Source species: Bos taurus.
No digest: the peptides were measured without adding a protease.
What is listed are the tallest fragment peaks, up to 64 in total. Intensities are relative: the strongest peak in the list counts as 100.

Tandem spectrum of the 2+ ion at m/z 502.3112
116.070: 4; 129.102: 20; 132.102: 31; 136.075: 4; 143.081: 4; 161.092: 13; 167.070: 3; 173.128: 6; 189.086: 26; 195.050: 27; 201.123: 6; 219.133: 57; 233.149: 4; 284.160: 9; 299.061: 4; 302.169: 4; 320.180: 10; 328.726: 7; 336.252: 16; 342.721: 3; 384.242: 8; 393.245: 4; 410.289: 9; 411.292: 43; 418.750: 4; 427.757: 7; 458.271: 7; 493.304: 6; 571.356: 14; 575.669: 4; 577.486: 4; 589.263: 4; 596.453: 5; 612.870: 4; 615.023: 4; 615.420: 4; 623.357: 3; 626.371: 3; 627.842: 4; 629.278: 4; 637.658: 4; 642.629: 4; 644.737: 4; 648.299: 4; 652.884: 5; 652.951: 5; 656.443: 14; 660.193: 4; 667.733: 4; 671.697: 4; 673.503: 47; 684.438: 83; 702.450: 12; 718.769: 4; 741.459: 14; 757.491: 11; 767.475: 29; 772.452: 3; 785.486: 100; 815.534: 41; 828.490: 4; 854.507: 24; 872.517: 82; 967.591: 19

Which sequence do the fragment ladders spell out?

The precursor at m/z 502.3112 with charge 2+ has a neutral mass of 1002.608 Da.

Here is the y series, read from the C-terminus and starting from water plus a proton (19.018):
y1 132.102: +113.084 = L/I
y2 219.133: +87.031 = S
y3 320.180: +101.047 = T
y 702.450: +382.270 = a stretch of undetermined residues
y 815.534: +113.084 = L/I
What remains between the final y ion and the whole peptide (MH+)? 188.08 = a gap that could be G + M, or S + T

b fragments, read from the N-terminus, starting with one proton (1.007):
b2 189.086: +188.079 = a gap that could be G + M, or S + T
b3 302.169: +113.083 = L/I
b4 458.271: +156.102 = R
b5 571.356: +113.085 = L/I
b6 684.438: +113.082 = L/I
b7 785.486: +101.048 = T
b8 872.517: +87.031 = S
Between the last b ion and the whole peptide (MH+ - H2O): 113.09 = L/I

Combined: (188.079 Da)LRLLTSL. These steps give only the mass of each gap. Read L as L or I.

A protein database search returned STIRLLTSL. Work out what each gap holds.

188.079: ST, 188.080 by calculation
Calculated mass 1002.607 Da; observed 1002.608 Da.

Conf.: 99%
Labelled peaks: 132.102 [y1]; 219.133 [y2]; 320.180 [y3]; 702.450 [y6]; 815.534 [y7]; 189.086 [b2]; 302.169 [b3]; 458.271 [b4]; 571.356 [b5]; 684.438 [b6]; 342.721 [b6²⁺]; 785.486 [b7]; 393.245 [b7²⁺]; 872.517 [b8]; 201.123 [y2-H2O]; 284.160 [b3-H2O]; 767.475 [b7-H2O]; 384.242 [b7-H2O²⁺]; 854.507 [b8-H2O]; 427.757 [b8-H2O²⁺]; 161.092 [a2]; 656.443 [a6]; 757.491 [a7]; 493.304 [parent-H2O²⁺]